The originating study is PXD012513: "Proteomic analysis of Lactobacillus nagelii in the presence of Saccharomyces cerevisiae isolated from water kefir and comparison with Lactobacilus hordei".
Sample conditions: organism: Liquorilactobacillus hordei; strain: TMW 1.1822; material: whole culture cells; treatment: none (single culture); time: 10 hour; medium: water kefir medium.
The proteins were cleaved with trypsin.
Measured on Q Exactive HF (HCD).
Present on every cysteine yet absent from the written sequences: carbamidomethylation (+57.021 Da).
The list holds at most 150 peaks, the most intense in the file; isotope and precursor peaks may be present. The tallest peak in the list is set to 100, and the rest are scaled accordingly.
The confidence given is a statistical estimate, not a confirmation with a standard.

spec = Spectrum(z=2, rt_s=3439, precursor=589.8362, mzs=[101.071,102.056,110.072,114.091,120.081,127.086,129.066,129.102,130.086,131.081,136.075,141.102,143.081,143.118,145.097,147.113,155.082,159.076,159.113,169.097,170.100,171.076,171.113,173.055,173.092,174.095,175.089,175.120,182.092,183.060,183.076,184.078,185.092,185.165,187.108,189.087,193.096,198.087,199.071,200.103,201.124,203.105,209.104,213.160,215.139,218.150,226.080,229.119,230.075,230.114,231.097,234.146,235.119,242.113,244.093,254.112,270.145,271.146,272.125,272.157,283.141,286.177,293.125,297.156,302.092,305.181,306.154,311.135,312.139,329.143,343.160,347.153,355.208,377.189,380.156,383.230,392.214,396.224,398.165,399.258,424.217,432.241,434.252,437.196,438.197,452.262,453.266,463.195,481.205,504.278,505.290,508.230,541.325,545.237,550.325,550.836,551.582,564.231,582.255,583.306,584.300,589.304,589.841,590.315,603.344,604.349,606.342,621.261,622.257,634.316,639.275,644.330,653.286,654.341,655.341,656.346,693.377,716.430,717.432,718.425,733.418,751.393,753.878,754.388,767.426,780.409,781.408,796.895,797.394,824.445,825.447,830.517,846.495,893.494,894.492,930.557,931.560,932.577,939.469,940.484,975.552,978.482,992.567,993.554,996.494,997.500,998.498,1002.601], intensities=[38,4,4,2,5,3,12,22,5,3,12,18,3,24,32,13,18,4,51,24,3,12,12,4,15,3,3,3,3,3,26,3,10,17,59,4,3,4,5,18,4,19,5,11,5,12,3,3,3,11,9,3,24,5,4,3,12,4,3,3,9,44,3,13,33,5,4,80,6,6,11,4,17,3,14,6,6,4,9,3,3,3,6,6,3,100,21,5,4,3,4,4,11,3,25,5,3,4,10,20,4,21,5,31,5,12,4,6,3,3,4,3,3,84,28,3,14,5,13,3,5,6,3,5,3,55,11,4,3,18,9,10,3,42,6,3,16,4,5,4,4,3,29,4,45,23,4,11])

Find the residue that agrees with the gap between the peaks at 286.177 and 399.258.
Difference 113.081, in line with leucine or isoleucine (L/I) (residue mass 113.084).

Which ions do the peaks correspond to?
147.113 is y1 +K, 218.150 is y2 +A, 305.181 is y3 +S, 392.214 is y4 +S, 606.342 is y6 +TL, 693.377 is y7 +S, 780.409 is y8 +S, 893.494 is y9 +L, 992.567 is y10 +V, 187.108 is b2 +SV, 286.177 is b3 +V, 399.258 is b4 +L, 129.102 is y1-H2O, 130.086 is y1-NH3, 201.124 is y2-NH3, 169.097 is b2-H2O, 159.113 is a2, 170.100 is b2-H2O M+1, 781.408 is y8 M+1, 894.492 is y9 M+1

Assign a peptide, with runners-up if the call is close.
SVVLSSTLSSAK
Confidence: high

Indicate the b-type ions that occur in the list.
b2, b3 and b4.

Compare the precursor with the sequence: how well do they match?
Since the calculated m/z is 589.8350, the error works out to +2.1 ppm.

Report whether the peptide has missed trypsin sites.
None present.